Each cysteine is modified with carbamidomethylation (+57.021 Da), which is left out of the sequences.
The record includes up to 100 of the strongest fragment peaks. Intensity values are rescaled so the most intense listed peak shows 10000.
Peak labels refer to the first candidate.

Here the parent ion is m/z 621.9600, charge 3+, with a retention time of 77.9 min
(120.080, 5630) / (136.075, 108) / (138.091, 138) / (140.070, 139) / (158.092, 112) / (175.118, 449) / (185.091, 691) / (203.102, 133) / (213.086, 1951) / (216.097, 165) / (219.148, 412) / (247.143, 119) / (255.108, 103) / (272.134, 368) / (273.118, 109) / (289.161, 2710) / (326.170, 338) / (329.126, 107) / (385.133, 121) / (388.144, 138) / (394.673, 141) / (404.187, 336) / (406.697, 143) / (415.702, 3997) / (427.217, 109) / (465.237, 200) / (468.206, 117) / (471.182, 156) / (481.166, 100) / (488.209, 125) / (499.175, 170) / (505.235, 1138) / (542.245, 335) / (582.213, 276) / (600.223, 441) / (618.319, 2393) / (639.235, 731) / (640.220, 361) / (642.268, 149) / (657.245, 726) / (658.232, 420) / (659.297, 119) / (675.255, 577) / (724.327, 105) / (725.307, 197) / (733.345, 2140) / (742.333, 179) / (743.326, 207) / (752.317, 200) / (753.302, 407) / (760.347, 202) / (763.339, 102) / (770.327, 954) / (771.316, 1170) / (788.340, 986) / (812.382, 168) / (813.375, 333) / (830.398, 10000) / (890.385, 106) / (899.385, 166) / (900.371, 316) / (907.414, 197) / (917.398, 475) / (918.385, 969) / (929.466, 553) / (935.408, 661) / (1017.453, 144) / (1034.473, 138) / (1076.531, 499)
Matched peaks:
  175.12 y1 +R
  289.16 y2 +N
  404.19 y3 +D
  505.24 y4 +T
  618.32 y5 +I
  733.35 y6 +D
  830.40 y7 +P
  415.70 y7^2
  929.47 y8 +V
  465.24 y8^2
  1076.53 y9 +F
  675.26 b7
  788.34 b8 +I
  935.41 b9 +F
  1034.47 b10 +V
  158.09 y1-17
  272.13 y2-17
  488.21 y4-17
  812.38 y7-18
  813.38 y7-17
  406.70 y7-18^2
  213.09 b2-18
  385.13 b4-18
  499.18 b5-18
  600.22 b6-18
  657.25 b7-18
  658.23 b7-17
  770.33 b8-18
  771.32 b8-17
  917.40 b9-18
  918.39 b9-17
  1017.45 b10-17
  203.10 a2
  760.35 a8
  907.41 a9
  216.10 NT internal
  219.15 FV-28 internal
  247.14 FV internal
  255.11 NTG-18 internal
  273.12 NTG internal
  326.17 PDI internal
  388.14 TGDN internal
  427.22 PDIT internal
  542.25 PDITD internal
  120.08 imm(F)
Best hit: ETGDNTGIFVPDITDNR, very high
Formula: C78H122N22O31
Monoisotopic mass: 1862.8646 Da
Explained intensity: 89%
Bond coverage: 10 of 16
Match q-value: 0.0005
From protein: Uncharacterized protein (NVIE_016740, A0A060HS03)
Protein positions: 387-403
Protein's organism: Nitrososphaera viennensis

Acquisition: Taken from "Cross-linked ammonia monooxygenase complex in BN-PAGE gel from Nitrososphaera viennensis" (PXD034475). Species sampled: Nitrososphaera viennensis EN76. Sample conditions: strain: EN76; material: membrane protein complex (ammonia monooxygenase band); treatment: DSSO cross-linking; medium: freshwater medium with ammonium chloride and pyruvate, continuous culture; extract: DDM membrane extract, BN-PAGE band 7. Enzymatic digestion was performed using trypsin. The measurements used Q Exactive HF as the mass spectrometer and HCD for fragmentation.